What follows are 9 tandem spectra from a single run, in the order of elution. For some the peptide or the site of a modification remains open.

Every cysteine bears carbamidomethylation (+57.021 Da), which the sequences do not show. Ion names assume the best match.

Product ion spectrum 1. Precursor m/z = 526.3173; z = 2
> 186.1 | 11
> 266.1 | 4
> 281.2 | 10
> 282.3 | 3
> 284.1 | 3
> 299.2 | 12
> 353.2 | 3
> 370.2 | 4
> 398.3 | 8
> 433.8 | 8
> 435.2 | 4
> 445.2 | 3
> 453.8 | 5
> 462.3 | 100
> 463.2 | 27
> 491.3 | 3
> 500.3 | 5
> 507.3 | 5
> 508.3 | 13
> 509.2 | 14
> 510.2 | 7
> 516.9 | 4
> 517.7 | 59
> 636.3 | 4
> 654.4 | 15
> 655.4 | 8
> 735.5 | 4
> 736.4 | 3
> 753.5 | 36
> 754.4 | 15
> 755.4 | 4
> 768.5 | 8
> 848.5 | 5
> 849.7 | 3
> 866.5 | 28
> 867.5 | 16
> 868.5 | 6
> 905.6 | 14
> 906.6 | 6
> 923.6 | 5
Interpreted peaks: 186.1 [b2], 266.1 [y2-H2O], 281.2 [b3-H2O], 284.1 [y2], 299.2 [b3], 398.3 [b4], 433.8 [y7++], 507.3 [y4-H2O], 508.3 [y4-NH3], 509.2 [b5-H2O], 517.7 [precursor-H2O++], 636.3 [y5-H2O], 654.4 [y5], 655.4 [b6], 735.5 [y6-H2O], 753.5 [y6], 754.4 [y6 isotope], 768.5 [b7], 848.5 [y7-H2O], 849.7 [y7-H2O isotope], 866.5 [y7], 867.5 [y7 isotope], 905.6 [b8], 906.6 [b8 isotope]
Leading candidate: GKIVEQLHK (prob. 0.95)

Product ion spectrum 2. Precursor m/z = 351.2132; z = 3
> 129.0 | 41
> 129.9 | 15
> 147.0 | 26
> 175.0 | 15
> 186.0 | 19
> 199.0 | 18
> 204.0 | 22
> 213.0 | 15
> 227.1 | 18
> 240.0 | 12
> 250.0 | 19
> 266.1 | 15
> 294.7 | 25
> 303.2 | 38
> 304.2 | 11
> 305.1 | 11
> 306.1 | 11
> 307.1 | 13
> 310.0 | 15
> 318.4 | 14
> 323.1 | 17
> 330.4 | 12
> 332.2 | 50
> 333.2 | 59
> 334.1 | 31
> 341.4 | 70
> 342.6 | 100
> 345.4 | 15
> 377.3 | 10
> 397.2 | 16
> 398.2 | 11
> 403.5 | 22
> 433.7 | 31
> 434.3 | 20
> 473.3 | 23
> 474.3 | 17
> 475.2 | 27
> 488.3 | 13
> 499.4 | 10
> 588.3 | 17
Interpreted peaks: 129.0 [y1-H2O], 147.0 [y1], 186.0 [b2], 266.1 [y2-H2O], 332.2 [y8+++], 345.4 [precursor-H2O+++], 377.3 [y6++], 397.2 [y3], 433.7 [y7++]
Leading candidate: GKIVEQLHK (prob. 0.65); anything else (prob. 0.35)

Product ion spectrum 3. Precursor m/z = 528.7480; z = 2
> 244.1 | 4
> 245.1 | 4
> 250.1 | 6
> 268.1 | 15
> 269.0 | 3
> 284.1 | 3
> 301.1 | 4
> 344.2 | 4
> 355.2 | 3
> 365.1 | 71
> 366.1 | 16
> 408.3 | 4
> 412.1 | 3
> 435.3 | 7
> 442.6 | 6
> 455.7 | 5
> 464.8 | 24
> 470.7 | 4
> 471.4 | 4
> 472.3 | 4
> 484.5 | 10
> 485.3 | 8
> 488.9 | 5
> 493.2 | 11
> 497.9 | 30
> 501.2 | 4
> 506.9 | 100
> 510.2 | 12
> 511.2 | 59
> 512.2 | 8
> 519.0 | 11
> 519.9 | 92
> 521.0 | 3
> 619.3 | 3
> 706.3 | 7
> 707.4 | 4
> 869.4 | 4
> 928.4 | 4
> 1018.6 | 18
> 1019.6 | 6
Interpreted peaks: no ion series assigned
Leading candidate: none found

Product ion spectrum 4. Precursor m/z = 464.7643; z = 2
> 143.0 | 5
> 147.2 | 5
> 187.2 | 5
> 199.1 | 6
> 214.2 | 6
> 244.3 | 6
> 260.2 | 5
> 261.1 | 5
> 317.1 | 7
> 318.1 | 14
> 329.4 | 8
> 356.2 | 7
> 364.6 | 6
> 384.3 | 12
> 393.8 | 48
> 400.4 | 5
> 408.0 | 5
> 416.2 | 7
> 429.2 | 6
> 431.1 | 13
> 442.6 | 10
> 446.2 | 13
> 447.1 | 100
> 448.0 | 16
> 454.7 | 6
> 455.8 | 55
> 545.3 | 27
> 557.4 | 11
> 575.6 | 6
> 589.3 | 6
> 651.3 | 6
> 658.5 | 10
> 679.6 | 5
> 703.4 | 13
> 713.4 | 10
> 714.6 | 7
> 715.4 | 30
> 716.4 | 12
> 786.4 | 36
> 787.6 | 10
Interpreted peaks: 147.2 [y1], 260.2 [y2], 455.8 [precursor-H2O++], 651.3 [b6-H2O]
Leading candidate: QGTEPRIK (prob. 0.60); ASQLLSGPR (prob. 0.05); anything else (prob. 0.35)
More than one sequence is compatible with the scan.

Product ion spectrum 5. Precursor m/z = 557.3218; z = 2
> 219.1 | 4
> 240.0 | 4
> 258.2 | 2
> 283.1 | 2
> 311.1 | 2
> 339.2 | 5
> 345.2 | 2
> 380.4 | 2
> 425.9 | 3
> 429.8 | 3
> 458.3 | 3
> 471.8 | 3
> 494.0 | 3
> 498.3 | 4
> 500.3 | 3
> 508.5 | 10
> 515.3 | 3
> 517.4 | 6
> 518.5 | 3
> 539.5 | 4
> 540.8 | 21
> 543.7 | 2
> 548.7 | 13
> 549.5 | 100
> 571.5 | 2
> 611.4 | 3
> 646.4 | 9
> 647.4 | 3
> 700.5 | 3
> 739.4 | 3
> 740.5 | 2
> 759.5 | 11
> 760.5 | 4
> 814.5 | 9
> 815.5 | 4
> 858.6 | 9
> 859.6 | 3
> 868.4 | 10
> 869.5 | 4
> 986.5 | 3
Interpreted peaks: 283.1 [b3-NH3], 345.2 [y3], 458.3 [y4], 471.8 [y8++], 500.3 [y9++], 515.3 [a5], 571.5 [y5], 700.5 [y6], 814.5 [y7], 815.5 [y7 isotope]
Leading candidate: NGKNELLLGR (prob. 0.90)

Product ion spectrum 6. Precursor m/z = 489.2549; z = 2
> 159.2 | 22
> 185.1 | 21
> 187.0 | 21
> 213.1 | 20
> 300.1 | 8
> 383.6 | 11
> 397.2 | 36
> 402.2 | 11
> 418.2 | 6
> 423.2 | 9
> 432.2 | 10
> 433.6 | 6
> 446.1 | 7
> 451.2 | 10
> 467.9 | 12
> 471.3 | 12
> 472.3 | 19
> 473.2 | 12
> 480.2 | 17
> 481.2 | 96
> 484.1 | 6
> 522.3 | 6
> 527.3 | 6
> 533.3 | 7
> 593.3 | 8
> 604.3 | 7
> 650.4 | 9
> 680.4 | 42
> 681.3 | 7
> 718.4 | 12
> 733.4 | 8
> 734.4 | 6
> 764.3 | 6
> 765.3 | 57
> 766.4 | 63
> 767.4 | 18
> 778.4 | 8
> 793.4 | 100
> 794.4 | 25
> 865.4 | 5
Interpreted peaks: 185.1 [a2], 213.1 [b2], 300.1 [a3], 451.2 [y3], 480.2 [precursor-H2O++], 481.2 [precursor-NH3++], 522.3 [y4], 527.3 [b5], 650.4 [y5], 765.3 [y6]
Leading candidate: LVDQAFER (prob. 0.55); anything else (prob. 0.45)

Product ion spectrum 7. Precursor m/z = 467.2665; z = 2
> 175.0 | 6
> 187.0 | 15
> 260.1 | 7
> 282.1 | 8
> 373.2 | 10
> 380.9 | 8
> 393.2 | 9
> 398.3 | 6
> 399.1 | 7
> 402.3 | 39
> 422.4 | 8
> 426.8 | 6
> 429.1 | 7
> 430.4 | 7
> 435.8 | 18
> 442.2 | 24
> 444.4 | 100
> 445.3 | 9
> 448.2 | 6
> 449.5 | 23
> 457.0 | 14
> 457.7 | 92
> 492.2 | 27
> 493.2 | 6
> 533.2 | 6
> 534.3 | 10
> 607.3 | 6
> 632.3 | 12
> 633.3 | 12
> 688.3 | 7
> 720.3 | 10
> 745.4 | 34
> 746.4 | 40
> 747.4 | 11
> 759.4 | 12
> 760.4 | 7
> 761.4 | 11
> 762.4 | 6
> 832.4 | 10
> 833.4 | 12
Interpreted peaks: 175.0 [y1], 393.2 [y3], 442.2 [b4], 492.2 [y4], 493.2 [y4 isotope], 607.3 [y5], 688.3 [b6], 720.3 [y6], 759.4 [b7], 760.4 [b7 isotope]
Leading candidate: GRLDVFAR (prob. 0.90)

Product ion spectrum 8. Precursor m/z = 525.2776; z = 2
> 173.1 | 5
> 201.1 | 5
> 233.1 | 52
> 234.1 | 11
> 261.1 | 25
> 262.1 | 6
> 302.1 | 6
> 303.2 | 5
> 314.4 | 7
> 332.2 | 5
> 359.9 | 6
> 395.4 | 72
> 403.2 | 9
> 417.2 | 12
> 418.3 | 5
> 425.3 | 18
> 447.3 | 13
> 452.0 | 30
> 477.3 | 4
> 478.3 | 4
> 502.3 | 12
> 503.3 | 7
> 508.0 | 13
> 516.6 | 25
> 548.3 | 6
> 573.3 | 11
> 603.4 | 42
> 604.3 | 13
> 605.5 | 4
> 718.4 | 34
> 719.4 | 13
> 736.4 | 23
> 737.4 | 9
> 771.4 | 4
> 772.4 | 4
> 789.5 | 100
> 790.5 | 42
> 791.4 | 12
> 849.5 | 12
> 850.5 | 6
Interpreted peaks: 233.1 [a2], 261.1 [b2], 302.1 [y4++], 314.4 [b3-H2O], 332.2 [b3], 359.9 [y5++], 395.4 [y6++], 417.2 [y3], 447.3 [b4], 452.0 [y7++], 516.6 [precursor-H2O++], 603.4 [y4], 604.3 [y4 isotope], 718.4 [y5], 719.4 [y5 isotope], 771.4 [y6-H2O], 772.4 [y6-NH3], 789.5 [y6], 790.5 [y6 isotope]
Leading candidate: FLADWNKR (prob. 0.90)

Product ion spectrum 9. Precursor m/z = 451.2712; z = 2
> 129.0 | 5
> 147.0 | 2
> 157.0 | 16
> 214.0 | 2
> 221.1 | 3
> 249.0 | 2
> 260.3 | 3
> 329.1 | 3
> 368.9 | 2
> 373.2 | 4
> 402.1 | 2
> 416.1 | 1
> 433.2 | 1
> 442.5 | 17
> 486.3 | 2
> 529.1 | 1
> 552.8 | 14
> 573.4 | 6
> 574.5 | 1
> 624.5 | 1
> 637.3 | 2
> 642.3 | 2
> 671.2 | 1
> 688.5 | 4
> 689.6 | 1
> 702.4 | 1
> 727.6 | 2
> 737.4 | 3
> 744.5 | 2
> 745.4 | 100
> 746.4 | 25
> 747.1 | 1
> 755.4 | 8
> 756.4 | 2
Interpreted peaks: 129.0 [y1-H2O], 147.0 [y1], 260.3 [y2], 329.1 [b3], 373.2 [y3], 442.5 [precursor-H2O++], 573.4 [y5], 574.5 [y5 isotope], 642.3 [b6], 737.4 [b7-H2O], 755.4 [b7], 756.4 [b7 isotope]
Leading candidate: EQAISLLK (prob. 0.85); anything else (prob. 0.15)

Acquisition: Species: Thermaerobacillus caldiproteolyticus. Culture supernatant after 12 h at 55°C in casein medium; proteins precipitated with TCA/acetone, denatured in guanidine-HCl, reduced, alkylated, trypsin digested, ZipTip C18 desalted; LC-MS/MS on LTQ Orbitrap Elite. Sample details: strain: 1A02591; material: culture supernatant (secretome); medium: casein medium (0.3% casein, 0.2% yeast extract, artificial seawater, pH 7.5); time: 12 h growth at 55°C; extract: TCA/acetone precipitated proteins, trypsin digest; genome: JAEILW000000000. Protease: trypsin. Fragment spectra were generated by CID and measured on LTQ Orbitrap Elite. MS2 resolution: low (0.5 m/z tolerance).